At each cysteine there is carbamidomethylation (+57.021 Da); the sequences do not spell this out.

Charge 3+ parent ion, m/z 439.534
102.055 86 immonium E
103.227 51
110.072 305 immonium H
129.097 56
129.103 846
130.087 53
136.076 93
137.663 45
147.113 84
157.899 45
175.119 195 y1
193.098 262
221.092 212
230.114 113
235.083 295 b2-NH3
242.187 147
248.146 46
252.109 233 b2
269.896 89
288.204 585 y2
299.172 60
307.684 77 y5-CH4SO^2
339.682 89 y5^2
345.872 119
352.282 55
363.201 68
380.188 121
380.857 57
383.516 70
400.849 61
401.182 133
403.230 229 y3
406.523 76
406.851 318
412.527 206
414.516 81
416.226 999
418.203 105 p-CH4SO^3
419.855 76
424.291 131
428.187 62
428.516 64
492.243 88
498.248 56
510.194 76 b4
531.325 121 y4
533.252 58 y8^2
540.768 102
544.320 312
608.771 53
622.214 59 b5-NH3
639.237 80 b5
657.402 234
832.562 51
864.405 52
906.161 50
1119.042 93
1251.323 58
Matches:
1) NHEEEM[Oxidation]KDLR [high]
Modifications: oxidation on M6
Molecular formula: C52H85N17O21S
Calculated mass: 1315.5827 Da
Backbone bonds with an ion: 7 of 9
From protein: Keratin, type I cytoskeletal 10 (KRT10, P13645)
Residues: 286-295
Taxon: Homo sapiens
Measured neutral mass: 1315.580 Da
Residues the ladder does not order: N1-H2

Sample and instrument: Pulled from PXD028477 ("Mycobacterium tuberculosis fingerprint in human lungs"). Species listed for the study: Homo sapiens and Mycobacterium tuberculosis H37Rv. Conditions of this sample: material: exhaled breath condensate; extract: total protein, trypsin digest. Digest: trypsin. What were the spectra measured on? Q Exactive HF-X.